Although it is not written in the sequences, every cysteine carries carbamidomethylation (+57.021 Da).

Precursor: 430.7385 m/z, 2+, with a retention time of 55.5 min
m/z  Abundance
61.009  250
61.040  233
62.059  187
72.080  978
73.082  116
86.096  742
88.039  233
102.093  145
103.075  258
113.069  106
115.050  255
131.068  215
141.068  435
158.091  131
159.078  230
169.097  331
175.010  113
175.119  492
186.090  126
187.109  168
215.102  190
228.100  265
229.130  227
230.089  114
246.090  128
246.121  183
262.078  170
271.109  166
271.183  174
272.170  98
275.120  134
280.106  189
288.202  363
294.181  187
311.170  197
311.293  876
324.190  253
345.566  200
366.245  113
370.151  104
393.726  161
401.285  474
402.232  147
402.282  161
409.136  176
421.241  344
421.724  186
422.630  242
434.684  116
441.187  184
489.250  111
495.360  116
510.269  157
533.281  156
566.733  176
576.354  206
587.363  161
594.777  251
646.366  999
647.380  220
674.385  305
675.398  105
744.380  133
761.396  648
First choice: VDLMNLR
Assignment confidence: 98%
PTMs: none | Chemical formula: C36H65N11O11S | Intensity explained: 34% | Bonds covered: 5 of 6 | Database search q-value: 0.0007 | Protein's organism: Haloferax mediterranei
Annotation:
  72.080 imm. V
  86.096 imm. L/I
  88.039 imm. D
  158.091 y1-NH3
  175.119 y1
  187.109 a2
  215.102 b2
  288.202 y2
  421.724 prec-H2O++
  533.281 y4
  646.366 y5
  744.380 y6-NH3
  761.396 y6

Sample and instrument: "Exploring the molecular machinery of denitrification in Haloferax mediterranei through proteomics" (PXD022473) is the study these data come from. Origin (species): Haloferax mediterranei ATCC 33500. Sample details: strain: R-4 (ATCC 33500); material: membrane fraction (detergent micelles); genotype: wild type; treatment: anaerobic with 50 mM nitrate (denitrifying); time: 6 days anaerobic incubation; medium: 20% salt water with 0.5% yeast extract; extract: Triton X-100 solubilised membrane proteins; method: reversed-phase peptide LC, positive ESI QTOF, Auto MS/MS. Peptides were generated by digestion with trypsin. Fragmentation: CID.